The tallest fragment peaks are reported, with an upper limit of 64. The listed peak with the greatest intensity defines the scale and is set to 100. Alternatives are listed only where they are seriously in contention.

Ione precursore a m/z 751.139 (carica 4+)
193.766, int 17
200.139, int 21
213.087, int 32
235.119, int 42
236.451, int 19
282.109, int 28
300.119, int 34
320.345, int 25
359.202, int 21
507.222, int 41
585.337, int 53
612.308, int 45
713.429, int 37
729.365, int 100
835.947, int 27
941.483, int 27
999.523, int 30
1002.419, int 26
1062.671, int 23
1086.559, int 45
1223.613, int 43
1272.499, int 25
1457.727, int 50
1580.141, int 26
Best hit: PDSLIETYWNLLVPHHSGNDKPIAER (confidence 90%)
Chemical formula: C135H205N37O41
Theoretical neutral mass: 3000.5094 Da
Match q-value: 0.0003
Residues the ladder does not order: P1-D2, L4-V13, P14-H15, G18-D20, P22-R26
Annotated peaks:
b2: 213.087
internal-PH: 235.119
b3-H2O: 282.109
b3: 300.119
y5: 585.337
y11^2+: 612.308
y6: 713.429
y13^2+: 729.365
y9: 999.523
y10: 1086.559
y11: 1223.613
y13: 1457.727

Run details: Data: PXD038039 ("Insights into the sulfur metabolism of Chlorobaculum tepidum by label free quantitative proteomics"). The analysed material came from Chlorobaculum tepidum TLS. The sample: material: whole cell lysate; time: 40 hours post incubation. The enzyme used for digestion was trypsin. Fragmentation was done with HCD.